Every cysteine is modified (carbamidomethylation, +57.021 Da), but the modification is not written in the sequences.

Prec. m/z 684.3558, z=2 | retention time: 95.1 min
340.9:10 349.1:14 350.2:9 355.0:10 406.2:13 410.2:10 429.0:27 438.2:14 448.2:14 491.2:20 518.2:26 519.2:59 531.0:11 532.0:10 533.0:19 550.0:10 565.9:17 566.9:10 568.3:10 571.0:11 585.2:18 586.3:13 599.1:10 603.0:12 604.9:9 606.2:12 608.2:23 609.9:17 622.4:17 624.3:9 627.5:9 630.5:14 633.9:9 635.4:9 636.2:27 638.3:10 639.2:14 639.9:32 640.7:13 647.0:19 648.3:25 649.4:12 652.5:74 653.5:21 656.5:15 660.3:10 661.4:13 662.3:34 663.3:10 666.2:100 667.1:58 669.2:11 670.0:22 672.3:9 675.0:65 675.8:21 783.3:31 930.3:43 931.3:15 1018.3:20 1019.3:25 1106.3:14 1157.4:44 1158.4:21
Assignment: PLGGLFFGM(ox)LGDK - 60%
Precursor neutral mass: 1366.697 Da
Marked peaks:
340.9 10 unknown
349.1 14 unknown
350.2 9 unknown
355.0 10 unknown
406.2 13 unknown
410.2 10 a5+
429.0 27 unknown
438.2 14 b5+
448.2 14 unknown
491.2 20 unknown
518.2 26 unknown
519.2 59 unknown
531.0 11 unknown
532.0 10 unknown
533.0 19 unknown
550.0 10 unknown
565.9 17 unknown
566.9 10 unknown
568.3 10 unknown
571.0 11 unknown
585.2 18 b6+
586.3 13 unknown
599.1 10 unknown
603.0 12 unknown
604.9 9 unknown
606.2 12 unknown
608.2 23 unknown
609.9 17 unknown
622.4 17 unknown
624.3 9 unknown
627.5 9 unknown
630.5 14 unknown
633.9 9 unknown
635.4 9 unknown
636.2 27 y6+
638.3 10 unknown
639.2 14 unknown
639.9 32 unknown
640.7 13 unknown
647.0 19 unknown
648.3 25 unknown
649.4 12 unknown
652.5 74 unknown
653.5 21 unknown
656.5 15 unknown
660.3 10 unknown
661.4 13 unknown
662.3 34 unknown
663.3 10 unknown
666.2 100 unknown
667.1 58 unknown
669.2 11 unknown
670.0 22 unknown
672.3 9 unknown
675.0 65 prec-H2O++
675.8 21 unknown
783.3 31 y7+
930.3 43 y8+
931.3 15 y8+ M+1
1018.3 20 unknown
1019.3 25 unknown
1106.3 14 unknown
1157.4 44 y11+
1158.4 21 y11+ M+1

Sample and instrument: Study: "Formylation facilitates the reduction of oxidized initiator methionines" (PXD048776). Taxonomy: Escherichia coli. Sample details: method: C18 nanoLC, Orbitrap Fusion Lumos, positive mode, DDA CID. Enzymatic digestion was performed using trypsin. Note that fragmentation was by CID. The fragment scans are low resolution (about ±0.5 m/z).